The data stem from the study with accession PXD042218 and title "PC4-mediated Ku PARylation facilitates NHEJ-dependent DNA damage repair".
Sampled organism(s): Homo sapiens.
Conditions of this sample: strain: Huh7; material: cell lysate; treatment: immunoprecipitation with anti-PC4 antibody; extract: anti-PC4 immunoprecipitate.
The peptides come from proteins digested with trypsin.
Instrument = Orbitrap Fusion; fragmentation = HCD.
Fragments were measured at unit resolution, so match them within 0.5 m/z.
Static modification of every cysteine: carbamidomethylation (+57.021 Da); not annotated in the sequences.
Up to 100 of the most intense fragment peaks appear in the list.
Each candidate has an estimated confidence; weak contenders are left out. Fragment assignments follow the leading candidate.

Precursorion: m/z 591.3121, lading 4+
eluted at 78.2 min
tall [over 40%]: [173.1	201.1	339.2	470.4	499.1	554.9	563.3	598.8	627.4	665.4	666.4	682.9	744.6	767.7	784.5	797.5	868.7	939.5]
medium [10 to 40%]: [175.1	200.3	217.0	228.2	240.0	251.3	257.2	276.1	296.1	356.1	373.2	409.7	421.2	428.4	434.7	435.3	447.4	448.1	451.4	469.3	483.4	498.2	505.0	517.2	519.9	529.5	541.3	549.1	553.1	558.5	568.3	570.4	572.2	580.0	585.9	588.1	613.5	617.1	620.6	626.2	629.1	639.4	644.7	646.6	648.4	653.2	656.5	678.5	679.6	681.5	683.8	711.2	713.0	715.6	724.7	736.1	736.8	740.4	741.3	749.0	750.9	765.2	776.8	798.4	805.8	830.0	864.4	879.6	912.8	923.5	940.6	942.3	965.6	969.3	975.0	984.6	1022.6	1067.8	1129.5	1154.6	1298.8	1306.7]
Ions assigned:
173.1 a2
201.1 b2
276.1 y2
428.4 b4
598.8 y11^2
648.4 b12^2
797.5 y7 or b7
868.7 y8 or b8
939.5 y9
940.6 y9 M+1
1067.8 y10
Proposed sequence: AEVQKLQALANEQAAAAHELEK
Confidence: 0.90
Not ruled out: none found
Modifications: none
Chemical formula: C101H168N30O35
Calculated monoisotopic mass: 2361.2288 Da
Precursor error: -4.0 ppm
Matched intensity: 15%
Bond coverage: 6 of 21
Protein: Kinectin (KTN1, Q86UP2)
Protein positions: 649-670
Taxon: Homo sapiens
Measured neutral mass: 2361.219 Da
Residues the ladder does not order: A1-E2, V3-Q4, K5-N11, A14-L20, E21-K22